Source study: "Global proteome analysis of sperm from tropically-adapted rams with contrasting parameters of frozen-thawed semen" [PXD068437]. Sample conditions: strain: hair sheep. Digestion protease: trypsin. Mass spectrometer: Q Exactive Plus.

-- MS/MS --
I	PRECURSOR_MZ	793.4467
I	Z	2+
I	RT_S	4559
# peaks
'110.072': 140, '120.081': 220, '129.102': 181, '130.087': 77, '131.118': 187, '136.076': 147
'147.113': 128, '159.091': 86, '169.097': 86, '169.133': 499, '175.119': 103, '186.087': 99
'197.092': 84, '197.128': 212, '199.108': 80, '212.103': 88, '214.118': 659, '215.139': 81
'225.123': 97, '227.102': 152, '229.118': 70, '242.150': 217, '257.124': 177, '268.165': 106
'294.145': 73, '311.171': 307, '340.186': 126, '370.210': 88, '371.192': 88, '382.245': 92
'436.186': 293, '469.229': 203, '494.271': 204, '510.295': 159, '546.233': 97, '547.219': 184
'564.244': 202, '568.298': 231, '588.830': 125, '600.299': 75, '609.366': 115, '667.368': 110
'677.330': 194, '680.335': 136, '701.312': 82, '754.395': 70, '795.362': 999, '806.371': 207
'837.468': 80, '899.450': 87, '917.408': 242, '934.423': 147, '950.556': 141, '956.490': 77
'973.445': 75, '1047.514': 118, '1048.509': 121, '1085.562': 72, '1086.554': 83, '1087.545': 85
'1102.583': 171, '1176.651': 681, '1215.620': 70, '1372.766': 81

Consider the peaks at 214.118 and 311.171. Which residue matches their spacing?
Difference 97.053, in line with proline (P) (residue mass 97.053).

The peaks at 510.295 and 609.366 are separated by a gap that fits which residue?
The gap amounts to 99.071; the matching residue is valine (V) at residue mass 99.068.

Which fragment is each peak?
147.113 -> y1 +K, 510.295 -> y4 +SYI, 609.366 -> y5 +V, 837.468 -> y7 +EV, 950.556 -> y8 +L, 1176.651 -> y10 +PE, 588.830 -> y10 2+, 1372.766 -> y12 +PV, 214.118 -> b2 +VN, 311.171 -> b3 +P, 129.102 -> y1-H2O, 130.087 -> y1-NH3, 197.092 -> b2-NH3, 294.145 -> b3-NH3, 340.186 -> internal-PEL, 469.229 -> internal-PELE, 568.298 -> internal-PELEV, 667.368 -> internal-PELEVV, 136.076 -> immonium Y

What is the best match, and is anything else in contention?
- VNPVPELEVVSYIK (secure)

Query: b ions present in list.
b2 and b3.

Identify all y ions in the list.
y1, y4, y5, y7, y8, y10 and y12.

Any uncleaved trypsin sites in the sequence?
No missed cleavages.

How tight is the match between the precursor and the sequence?
The calculated value is m/z 793.4454, and the resulting error is +1.6 ppm.